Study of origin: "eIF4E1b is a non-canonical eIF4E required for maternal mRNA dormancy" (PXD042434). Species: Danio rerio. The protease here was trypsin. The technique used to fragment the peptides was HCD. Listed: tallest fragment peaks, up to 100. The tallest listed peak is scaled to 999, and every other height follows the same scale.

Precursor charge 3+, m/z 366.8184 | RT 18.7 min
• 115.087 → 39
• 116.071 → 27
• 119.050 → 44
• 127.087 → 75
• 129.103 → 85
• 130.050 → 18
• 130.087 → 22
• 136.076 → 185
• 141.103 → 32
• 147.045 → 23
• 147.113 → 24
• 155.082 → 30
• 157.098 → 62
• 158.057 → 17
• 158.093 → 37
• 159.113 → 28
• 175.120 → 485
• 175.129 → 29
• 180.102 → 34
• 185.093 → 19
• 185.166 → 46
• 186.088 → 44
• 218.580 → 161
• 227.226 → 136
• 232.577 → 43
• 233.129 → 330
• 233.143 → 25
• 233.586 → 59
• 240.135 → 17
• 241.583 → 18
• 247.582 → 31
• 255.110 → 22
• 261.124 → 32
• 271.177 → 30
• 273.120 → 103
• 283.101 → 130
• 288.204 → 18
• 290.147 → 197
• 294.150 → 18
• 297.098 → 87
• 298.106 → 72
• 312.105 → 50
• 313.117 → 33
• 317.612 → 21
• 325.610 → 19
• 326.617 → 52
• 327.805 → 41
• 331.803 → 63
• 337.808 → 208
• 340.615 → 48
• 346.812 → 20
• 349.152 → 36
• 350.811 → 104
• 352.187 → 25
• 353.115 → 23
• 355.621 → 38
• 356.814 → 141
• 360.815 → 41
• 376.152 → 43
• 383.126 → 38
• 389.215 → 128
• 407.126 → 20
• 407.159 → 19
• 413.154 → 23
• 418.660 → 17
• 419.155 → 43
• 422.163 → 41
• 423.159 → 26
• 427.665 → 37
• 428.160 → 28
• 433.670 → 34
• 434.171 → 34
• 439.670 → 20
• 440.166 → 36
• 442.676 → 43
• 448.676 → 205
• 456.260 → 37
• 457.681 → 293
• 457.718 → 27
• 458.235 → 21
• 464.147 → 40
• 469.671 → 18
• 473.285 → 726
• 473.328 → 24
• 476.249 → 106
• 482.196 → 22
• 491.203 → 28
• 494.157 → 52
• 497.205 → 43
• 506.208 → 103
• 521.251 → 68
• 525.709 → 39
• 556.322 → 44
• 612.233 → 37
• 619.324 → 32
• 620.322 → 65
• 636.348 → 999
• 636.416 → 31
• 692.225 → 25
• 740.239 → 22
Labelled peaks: y1 +R (175.120), y2 +D (290.147), y3 +V (389.215), y4 +S (476.249), y7++ +AE(+37.95)E (422.163), y8++ +A (457.681), y9++ +P (506.208), y9+++ (337.808), b2 +SP (185.093), b5 +AAE(+37.95) (494.157), y1-NH3 (158.093), y2-NH3 (273.120), y4-H2O (458.235), y7-H2O++ (413.154), y8-H2O++ (448.676), y9-H2O++ (497.205), b7-H2O (692.225), a2 (157.098), prec-H2O+++ (360.815), PAA internal (240.135), PAAE(+37.95) internal (407.126)
Call: SPAAEESVDR, carrying a calcium ion in place of two protons (+37.947 Da) at an undetermined site, probable, 90%
Protein match: Vitellogenin 5 precursor (vtg5, A0A8M1N6R0) | Residues: 694-703